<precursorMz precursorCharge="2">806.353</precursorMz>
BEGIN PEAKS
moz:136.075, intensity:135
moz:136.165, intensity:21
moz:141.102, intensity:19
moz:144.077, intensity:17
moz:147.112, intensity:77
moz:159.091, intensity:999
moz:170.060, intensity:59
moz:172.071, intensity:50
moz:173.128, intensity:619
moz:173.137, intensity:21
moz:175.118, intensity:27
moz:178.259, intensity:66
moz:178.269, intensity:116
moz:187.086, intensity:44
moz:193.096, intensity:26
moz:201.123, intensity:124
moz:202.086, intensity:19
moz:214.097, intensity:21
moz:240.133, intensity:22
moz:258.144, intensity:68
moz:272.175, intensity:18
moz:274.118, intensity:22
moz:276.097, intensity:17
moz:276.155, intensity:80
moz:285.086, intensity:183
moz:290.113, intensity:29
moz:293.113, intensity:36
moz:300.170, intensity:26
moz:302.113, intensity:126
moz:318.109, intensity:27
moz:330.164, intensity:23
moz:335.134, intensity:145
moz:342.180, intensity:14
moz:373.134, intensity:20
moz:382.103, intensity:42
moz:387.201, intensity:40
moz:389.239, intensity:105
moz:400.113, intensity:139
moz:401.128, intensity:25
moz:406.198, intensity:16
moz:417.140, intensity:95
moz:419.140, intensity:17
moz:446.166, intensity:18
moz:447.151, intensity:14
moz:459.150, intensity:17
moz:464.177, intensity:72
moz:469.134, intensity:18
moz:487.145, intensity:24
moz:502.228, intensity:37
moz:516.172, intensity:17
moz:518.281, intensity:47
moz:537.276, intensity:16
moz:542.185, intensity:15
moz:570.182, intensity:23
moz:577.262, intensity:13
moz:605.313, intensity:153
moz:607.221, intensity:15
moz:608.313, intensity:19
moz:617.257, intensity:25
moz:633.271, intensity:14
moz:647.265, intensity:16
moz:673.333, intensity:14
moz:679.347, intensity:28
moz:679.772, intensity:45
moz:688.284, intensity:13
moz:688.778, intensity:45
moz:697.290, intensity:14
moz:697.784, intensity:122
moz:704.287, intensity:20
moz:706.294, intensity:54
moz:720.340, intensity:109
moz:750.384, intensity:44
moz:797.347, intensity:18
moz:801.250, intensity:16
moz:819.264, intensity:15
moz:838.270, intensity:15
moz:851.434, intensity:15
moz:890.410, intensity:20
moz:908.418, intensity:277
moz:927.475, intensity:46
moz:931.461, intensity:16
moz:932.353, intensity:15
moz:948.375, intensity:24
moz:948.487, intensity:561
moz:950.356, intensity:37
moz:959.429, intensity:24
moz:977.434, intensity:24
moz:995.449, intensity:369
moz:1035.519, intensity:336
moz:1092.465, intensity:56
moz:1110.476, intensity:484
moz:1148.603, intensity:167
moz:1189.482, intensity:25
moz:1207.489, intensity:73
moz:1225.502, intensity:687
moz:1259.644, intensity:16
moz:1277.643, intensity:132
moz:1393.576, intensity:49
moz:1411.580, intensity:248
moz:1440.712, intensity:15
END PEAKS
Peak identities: 147.112: y1, 159.091: immonium W, 173.128: a2, 201.123: b2, 258.144: y2-18, 272.175: internal LW-28, 274.118: internal WD-28, 276.155: y2, 300.170: internal LW, 302.113: internal WD, 330.164: internal SEL, 387.201: b3, 389.239: y3, 417.140: internal WDD, 419.140: internal DDST, 502.228: b4, 518.281: y4, 605.313: y5, 617.257: b5, 697.290: y12-18^2, 697.784: y12-17^2, 704.287: b6, 706.294: y12^2, 720.340: y6, 797.347: p-18^2, 890.410: y8-18, 908.418: y8, 977.434: y9-18, 995.449: y9, 1092.465: y10-18, 1110.476: y10, 1207.489: y11-18, 1225.502: y11, 1393.576: y12-18, 1411.580: y12
Sequence: SLWDDSTSDSELEK (confidence 99%)
Theoretical neutral mass: 1610.6948 Da | Explained intensity: 62% | Bond coverage: 11 of 13 | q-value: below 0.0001 | Precursor neutral mass: 1610.691 Da

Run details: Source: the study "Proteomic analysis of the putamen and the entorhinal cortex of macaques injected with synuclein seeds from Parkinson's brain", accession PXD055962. Recorded for this sample: organism: Papio (baboon). The protease here was trypsin. The instrument in this experiment was Orbitrap Fusion Lumos; ions were fragmented by HCD.